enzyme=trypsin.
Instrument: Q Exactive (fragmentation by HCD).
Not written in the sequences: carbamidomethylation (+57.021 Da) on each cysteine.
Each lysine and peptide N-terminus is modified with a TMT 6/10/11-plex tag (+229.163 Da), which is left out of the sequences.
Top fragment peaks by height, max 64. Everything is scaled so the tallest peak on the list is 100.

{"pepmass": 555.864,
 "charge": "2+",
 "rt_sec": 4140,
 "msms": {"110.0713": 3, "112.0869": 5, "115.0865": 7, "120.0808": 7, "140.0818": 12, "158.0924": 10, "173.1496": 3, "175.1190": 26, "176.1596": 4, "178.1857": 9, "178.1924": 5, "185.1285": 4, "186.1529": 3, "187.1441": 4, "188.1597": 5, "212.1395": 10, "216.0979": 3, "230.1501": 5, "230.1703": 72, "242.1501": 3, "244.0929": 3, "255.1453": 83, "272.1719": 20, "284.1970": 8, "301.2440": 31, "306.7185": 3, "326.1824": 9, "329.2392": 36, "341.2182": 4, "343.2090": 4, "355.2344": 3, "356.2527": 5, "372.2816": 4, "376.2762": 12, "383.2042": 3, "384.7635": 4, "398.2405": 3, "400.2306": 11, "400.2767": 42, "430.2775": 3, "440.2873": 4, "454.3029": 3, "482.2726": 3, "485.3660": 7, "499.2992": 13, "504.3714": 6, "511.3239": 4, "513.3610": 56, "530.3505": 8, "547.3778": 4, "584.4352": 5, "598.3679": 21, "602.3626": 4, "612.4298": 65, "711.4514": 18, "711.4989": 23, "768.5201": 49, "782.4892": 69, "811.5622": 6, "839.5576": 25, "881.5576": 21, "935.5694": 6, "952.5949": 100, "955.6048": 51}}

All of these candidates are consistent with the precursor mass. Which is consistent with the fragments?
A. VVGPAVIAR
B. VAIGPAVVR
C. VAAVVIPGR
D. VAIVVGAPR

The answer is D.

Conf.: 99%
Fragment matches: [(112.09, "Imm-R-NH3"), (158.09, "y1-NH3"), (175.12, "y1"), (185.13, "int(AI)"), (230.17, "intact tag"), (255.15, "y2-NH3"), (272.17, "y2"), (284.20, "int(AIV)"), (301.24, "a1"), (326.18, "y3-NH3"), (329.24, "b1"), (343.21, "y3"), (372.28, "a2"), (383.20, "y4-NH3"), (400.23, "y4"), (400.28, "b2"), (482.27, "y5-NH3"), (485.37, "a3"), (499.30, "y5"), (513.36, "b3"), (584.44, "a4"), (598.37, "y6"), (612.43, "b4"), (711.45, "y7"), (711.50, "b5"), (768.52, "b6"), (782.49, "y8"), (811.56, "a7"), (839.56, "b7")]